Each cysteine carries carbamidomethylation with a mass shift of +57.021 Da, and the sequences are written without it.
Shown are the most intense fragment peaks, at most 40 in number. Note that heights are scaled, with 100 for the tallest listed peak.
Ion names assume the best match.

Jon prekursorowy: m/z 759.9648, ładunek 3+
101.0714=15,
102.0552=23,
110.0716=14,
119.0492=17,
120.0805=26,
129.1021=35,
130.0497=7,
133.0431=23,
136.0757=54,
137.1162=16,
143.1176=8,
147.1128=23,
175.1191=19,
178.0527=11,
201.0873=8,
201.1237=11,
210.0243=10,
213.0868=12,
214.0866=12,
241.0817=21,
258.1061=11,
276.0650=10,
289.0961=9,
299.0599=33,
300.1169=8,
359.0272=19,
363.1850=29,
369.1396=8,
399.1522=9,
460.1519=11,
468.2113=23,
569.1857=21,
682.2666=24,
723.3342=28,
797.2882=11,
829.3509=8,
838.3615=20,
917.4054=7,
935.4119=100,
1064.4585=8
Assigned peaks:
y1+ +K: 147.11
y3+ +SE: 363.19
y6+ +SCI: 723.33
y7+ +D: 838.36
y8+ +P: 935.41
y8++: 468.21
y9+ +E: 1064.46
b4+: 569.19
b5+ +L: 682.27
b6+ +D: 797.29
y1-H2O+: 129.10
y8-H2O+: 917.41
internal IS: 201.12
internal PD: 213.09
internal QE: 258.11
internal DC: 276.07
internal CQ: 289.10
internal PDS: 300.12
internal PDSC: 460.15
Q immonium: 101.07
E immonium: 102.06
F immonium: 120.08
C(cam) immonium: 133.04
Candidates, best first:
1. FM[Oxidation]CNLDCQEEPDSCISEK, probability 0.99
PTMs: oxidation on M2 | Elemental formula: C90H140N24O37S4 | Error: +1.4 ppm | Protein's organism: Homo sapiens

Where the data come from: The sample comes from Homo sapiens. The proteins were cleaved with trypsin. Fragmentation technique: HCD.